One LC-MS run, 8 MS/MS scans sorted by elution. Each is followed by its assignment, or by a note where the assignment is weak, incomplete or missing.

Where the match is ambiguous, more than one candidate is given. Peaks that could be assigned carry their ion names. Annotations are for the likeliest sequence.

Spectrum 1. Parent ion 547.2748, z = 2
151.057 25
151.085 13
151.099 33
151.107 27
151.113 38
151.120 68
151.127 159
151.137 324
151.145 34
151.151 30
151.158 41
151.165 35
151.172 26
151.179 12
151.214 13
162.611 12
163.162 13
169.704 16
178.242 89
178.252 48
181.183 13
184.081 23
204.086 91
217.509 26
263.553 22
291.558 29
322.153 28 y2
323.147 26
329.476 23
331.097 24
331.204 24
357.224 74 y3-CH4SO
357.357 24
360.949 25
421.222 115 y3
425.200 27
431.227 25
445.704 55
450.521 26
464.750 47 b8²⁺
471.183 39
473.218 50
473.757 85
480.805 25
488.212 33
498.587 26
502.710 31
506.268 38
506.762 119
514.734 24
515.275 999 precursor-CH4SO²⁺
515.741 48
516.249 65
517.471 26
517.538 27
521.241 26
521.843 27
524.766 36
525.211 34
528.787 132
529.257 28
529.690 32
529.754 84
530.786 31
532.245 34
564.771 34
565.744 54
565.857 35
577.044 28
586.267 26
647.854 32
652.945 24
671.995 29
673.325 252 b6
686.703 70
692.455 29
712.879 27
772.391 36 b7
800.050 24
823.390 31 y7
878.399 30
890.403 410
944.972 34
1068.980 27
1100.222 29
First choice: NRSSVEVRM[+15.9949] (prob. 90%)
Species: Homo sapiens

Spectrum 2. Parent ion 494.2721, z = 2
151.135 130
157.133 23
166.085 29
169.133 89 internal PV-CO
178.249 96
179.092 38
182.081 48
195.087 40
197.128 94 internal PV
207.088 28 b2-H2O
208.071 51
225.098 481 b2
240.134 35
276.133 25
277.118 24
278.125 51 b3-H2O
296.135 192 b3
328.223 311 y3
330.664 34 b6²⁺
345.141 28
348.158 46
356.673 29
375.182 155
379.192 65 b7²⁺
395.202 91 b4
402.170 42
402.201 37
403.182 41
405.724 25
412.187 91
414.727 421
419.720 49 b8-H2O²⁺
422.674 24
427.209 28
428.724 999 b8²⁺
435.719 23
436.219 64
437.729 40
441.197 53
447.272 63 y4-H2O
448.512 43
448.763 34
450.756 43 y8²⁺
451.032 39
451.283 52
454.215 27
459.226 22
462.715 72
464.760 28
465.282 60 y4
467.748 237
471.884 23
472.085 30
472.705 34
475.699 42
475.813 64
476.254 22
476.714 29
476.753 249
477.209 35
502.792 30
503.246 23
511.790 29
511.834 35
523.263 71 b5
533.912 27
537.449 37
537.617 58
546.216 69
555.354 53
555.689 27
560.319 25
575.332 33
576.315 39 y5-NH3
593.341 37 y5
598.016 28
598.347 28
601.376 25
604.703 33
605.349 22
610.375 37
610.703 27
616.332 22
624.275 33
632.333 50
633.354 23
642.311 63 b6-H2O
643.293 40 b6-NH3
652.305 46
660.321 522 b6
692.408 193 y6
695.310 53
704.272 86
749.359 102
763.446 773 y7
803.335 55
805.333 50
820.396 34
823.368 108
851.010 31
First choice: SHAVQHPVL (prob. 99%)
Species: Homo sapiens

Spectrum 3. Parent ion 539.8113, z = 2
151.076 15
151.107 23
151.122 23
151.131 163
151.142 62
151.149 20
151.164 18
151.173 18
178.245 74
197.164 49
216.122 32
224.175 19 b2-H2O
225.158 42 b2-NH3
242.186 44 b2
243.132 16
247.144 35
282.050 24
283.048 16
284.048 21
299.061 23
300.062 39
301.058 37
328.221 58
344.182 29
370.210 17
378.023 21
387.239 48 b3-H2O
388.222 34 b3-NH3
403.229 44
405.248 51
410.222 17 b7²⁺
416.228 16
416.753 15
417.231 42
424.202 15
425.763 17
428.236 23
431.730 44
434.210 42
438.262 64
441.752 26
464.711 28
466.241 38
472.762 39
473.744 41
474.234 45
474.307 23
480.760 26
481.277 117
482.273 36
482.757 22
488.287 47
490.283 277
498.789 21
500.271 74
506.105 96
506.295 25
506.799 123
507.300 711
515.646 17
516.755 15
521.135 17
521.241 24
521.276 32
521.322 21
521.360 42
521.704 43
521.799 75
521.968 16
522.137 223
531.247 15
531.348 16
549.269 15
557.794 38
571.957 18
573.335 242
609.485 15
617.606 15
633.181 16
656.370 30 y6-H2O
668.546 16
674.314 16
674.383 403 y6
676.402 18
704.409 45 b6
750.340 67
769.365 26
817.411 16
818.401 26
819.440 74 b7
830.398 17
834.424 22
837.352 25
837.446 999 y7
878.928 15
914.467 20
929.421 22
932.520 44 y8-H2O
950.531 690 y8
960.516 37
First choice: KLYGEIDKL (prob. 99%)
Species: Homo sapiens

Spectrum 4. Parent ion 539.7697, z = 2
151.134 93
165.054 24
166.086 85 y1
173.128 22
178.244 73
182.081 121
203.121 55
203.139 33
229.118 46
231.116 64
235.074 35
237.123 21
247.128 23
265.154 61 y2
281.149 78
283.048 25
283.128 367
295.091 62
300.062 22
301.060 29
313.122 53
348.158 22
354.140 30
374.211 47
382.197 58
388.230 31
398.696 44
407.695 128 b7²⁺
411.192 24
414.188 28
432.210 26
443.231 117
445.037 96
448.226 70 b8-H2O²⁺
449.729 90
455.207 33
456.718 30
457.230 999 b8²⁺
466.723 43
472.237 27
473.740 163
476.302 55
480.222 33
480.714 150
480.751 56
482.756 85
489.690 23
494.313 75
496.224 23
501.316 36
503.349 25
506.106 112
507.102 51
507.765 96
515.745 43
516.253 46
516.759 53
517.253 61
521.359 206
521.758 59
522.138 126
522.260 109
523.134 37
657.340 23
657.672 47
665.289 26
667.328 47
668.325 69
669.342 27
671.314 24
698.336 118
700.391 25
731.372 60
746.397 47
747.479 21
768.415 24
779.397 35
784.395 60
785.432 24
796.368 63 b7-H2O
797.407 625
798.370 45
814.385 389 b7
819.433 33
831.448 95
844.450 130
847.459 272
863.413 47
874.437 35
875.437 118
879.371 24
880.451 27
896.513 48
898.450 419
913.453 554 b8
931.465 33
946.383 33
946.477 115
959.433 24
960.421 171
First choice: RPETGSWVF (prob. 60%) / anything else (prob. 40%)
Likely interfering peptide: SM[+15.9949]LDDLRNV/2 at m/z 539.76, with b2 235.074, b3 348.158, y3 388.230, y4 501.316, y6 731.372, y7 844.450

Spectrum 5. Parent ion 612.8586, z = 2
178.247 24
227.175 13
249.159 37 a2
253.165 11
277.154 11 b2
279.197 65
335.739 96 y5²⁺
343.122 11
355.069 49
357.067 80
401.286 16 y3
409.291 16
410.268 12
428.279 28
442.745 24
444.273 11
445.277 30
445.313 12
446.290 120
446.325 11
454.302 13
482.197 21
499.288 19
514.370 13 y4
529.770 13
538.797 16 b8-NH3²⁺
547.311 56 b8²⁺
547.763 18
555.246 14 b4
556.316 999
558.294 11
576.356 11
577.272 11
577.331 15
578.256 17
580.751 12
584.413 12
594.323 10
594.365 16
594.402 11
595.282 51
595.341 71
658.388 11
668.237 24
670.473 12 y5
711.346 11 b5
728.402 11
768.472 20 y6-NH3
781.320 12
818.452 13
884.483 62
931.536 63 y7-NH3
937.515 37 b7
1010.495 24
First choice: YLYDRLLRI (prob. 95%)
Species: Homo sapiens

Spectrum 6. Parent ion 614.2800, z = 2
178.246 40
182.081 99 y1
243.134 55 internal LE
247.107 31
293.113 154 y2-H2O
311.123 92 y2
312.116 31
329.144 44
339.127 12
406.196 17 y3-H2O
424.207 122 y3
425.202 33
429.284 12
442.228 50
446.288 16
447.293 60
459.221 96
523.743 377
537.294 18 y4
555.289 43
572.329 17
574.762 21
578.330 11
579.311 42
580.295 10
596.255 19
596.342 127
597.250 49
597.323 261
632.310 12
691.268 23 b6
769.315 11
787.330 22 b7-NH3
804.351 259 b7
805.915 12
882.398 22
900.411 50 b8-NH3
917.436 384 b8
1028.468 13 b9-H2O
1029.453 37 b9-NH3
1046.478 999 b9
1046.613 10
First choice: NPYSNDILEY (prob. 90%)
Species: Homo sapiens

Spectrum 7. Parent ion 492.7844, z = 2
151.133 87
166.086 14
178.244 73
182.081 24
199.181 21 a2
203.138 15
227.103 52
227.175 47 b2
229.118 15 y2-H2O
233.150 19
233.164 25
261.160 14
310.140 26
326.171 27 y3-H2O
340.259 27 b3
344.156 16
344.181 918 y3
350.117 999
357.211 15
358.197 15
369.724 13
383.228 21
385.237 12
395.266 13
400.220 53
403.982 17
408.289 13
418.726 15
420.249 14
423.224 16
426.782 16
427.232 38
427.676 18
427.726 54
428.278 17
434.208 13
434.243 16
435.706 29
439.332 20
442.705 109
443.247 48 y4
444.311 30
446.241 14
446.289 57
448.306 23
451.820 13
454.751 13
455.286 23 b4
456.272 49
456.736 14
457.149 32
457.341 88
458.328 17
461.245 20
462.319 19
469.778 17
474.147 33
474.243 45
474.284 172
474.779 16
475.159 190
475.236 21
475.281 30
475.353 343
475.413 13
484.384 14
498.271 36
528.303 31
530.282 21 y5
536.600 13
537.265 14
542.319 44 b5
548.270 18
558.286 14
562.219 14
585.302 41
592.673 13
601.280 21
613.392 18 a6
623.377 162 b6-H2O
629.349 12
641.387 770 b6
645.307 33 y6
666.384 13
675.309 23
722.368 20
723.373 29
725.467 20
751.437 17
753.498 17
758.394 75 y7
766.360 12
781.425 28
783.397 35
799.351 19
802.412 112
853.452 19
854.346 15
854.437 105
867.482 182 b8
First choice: IIIDSVPEV (prob. 99%)
Species: Homo sapiens

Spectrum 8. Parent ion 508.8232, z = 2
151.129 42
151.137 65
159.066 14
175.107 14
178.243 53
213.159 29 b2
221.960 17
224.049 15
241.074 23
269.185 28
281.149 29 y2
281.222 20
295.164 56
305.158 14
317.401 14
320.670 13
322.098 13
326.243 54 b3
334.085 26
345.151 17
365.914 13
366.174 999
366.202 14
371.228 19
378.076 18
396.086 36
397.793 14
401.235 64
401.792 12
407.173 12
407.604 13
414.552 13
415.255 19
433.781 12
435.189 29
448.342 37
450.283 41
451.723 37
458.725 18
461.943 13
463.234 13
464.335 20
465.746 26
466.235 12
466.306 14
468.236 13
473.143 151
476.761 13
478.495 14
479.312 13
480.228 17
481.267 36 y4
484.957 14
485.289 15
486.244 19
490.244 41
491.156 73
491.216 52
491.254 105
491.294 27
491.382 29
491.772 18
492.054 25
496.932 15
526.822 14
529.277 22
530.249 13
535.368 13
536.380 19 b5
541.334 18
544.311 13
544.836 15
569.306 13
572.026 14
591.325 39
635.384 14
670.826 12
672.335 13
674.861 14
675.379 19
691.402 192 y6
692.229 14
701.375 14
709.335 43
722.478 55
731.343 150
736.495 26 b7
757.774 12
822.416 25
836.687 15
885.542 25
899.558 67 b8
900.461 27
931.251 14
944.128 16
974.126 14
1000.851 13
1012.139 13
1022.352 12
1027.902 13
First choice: VLIPISLYV (prob. 90%)

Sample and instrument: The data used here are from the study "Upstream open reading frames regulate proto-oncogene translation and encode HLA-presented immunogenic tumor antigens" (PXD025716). The material is from Homo sapiens. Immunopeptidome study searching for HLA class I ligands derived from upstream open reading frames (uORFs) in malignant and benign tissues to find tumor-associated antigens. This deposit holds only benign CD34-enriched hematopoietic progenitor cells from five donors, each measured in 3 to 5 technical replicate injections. Conditions of this sample: material: CD34-enriched hematopoietic progenitor cells from mobilized blood; clinical group: benign (no hematological malignancy); extract: HLA class I peptides (W6/32 immunoaffinity); method: nano-LC-MS/MS, Orbitrap Fusion Lumos, CID, positive. Which protease was used? None; the peptides were measured undigested. These are CID spectra.